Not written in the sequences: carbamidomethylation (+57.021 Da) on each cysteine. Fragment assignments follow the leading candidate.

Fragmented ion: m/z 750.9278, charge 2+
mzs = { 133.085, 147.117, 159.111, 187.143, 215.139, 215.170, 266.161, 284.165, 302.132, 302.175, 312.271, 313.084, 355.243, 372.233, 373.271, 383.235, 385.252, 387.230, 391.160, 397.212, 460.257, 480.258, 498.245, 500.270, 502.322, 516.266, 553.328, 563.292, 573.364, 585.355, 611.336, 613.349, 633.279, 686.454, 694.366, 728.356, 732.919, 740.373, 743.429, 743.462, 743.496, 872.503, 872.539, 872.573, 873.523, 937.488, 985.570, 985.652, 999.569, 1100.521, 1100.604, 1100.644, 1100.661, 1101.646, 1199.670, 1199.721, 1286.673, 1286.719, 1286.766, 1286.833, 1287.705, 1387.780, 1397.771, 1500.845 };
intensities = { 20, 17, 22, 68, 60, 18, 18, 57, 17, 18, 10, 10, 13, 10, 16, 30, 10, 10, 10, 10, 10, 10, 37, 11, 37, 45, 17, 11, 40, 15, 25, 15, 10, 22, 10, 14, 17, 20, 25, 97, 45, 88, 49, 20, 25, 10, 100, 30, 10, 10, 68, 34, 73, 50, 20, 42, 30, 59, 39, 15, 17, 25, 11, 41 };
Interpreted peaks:
ion	m/z
y9	985.570
y7	743.462
y8	872.503
a2	187.143
y10	1100.604
b2	215.139
y12	1286.719
b3-H2O	284.165
b5	516.266
precursor	1500.845
y5	573.364
y4	502.322
b5-H2O	498.245
b4-H2O	383.235
b6-H2O	611.336
y13	1387.780
y6	686.454
y11	1199.670
b7-H2O	740.373
b3	302.175
y12 13C	1287.705
y1	147.117
internal-SVD	302.132
y3	373.271
y13²⁺	694.366
b10	999.569
y7²⁺	372.233
Peptide matches:
- LTSVDLEGIAELIK: 99%
Modified residues: none
Calculated monoisotopic mass: 1499.8447 Da
Mass error: -2.4 ppm
Explained intensity: 57%
Bond coverage: 12 of 13
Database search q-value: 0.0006
Neutral mass: 1499.841 Da
Order not shown by the fragments: none

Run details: Source organism: Opisthorchis viverrini. The sample: material: 120k extracellular vesicles from adult worm excretory/secretory products; medium: RPMI 1640 with 1% glucose; extract: intravesicular cargo proteins (sonication release); fraction: gel slice 4. Protease used: trypsin. Spectra were acquired on TripleTOF 6600.